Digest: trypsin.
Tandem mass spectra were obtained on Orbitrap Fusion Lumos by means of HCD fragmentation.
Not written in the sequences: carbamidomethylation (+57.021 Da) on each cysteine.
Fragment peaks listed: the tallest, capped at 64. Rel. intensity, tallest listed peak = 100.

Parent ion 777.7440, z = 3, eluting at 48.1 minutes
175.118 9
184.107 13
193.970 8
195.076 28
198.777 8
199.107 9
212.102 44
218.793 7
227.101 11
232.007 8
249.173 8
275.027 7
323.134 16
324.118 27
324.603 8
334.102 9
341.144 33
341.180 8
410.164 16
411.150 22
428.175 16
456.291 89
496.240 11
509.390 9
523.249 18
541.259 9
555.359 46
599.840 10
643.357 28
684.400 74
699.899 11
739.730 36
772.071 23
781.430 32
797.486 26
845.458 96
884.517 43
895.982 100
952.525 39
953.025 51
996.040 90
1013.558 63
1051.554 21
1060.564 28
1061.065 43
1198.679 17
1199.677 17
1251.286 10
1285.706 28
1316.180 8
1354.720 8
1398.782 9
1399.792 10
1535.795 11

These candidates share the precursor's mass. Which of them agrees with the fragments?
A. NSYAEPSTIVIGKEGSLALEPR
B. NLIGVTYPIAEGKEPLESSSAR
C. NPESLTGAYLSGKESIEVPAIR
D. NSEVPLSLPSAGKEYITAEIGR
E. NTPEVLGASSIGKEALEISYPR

Final answer: C, NPESLTGAYLSGKESIEVPAIR. b and y ions that find a matching peak: 1 for A, 1 for B, 23 for C, 2 for D and 3 for E.

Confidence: near certain, 99%
Annotated peaks: y1 at 175.118; a2 at 184.107; b2-NH3 at 195.076; internal PE-CO at 199.107; b2 at 212.102; internal PE at 227.101; b3-H2O at 323.134; b3-NH3 at 324.118; b3 at 341.144; b4-H2O at 410.164; b4-NH3 at 411.150; b4 at 428.175; y4 at 456.291; b5-H2O at 523.249; b5 at 541.259; y5 at 555.359; y11^2+ at 599.840; y12^2+ at 643.357; y6 at 684.400; y13^2+ at 699.899; y21^3+ at 739.730; precursor-NH3^3+ at 772.071; y14^2+ at 781.430; y7 at 797.486; y16^2+ at 845.458; y8 at 884.517; y17^2+ at 895.982; y18^2+ at 952.525; y18^2+ iso1 at 953.025; y19^2+ at 996.040; y9 at 1013.558; y20-H2O^2+ at 1051.554; y20^2+ at 1060.564; y20^2+ iso1 at 1061.065; y11 at 1198.679; y11 iso1 at 1199.677; y12 at 1285.706; y13 at 1398.782; y13 iso1 at 1399.792